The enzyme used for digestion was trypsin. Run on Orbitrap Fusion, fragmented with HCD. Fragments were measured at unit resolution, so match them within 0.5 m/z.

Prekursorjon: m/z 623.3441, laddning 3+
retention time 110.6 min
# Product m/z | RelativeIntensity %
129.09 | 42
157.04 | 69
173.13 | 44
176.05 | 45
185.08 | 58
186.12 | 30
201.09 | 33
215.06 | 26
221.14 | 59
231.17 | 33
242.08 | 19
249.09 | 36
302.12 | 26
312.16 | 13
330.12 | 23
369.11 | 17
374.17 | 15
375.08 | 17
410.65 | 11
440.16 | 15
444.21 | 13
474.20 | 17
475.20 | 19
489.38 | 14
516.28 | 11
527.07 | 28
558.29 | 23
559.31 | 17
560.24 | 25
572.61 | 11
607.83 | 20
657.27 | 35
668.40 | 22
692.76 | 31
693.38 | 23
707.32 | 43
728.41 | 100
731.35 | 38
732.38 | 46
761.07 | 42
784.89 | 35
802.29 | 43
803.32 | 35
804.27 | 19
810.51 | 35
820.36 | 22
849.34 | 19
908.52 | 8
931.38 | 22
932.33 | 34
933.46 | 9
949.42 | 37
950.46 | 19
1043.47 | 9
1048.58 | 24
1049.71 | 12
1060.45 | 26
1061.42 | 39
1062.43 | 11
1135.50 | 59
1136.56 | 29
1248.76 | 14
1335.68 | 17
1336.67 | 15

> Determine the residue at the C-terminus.
Lysine, i.e. K.

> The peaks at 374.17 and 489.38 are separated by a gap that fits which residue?
The spacing of 115.21 matches aspartate (D), whose residue mass is 115.03.

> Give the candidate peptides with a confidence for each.
FTVGQSISVELFADVKK, almost certain

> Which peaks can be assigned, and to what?
y3 +VKK (374.17); y4 +D (489.38); y5 +A (560.24); y6 +F (707.32); y8 +EL (949.42); y8 2+ (475.20); y10 +SV (1135.50); y11 +I (1248.76); y12 +S (1335.68); y12 2+ (668.40); y13 2+ +Q (732.38); y14 2+ +G (761.07); y15 2+ +V (810.51); b2 +FT (249.09); y1-H2O (129.09); b3-H2O (330.12); a2 (221.14); b8 2+ or y7 2+ (410.65); y7 or b8 (820.36); y9 or b10 (1048.58); y8 isotope (950.46); y10 isotope (1136.56); y12 isotope (1336.67)

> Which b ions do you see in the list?
b2.

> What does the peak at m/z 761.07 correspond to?
It is y14 2+ at m/z 761.07: the last 14 residues (GQSISVELFADVKK), charge 2+.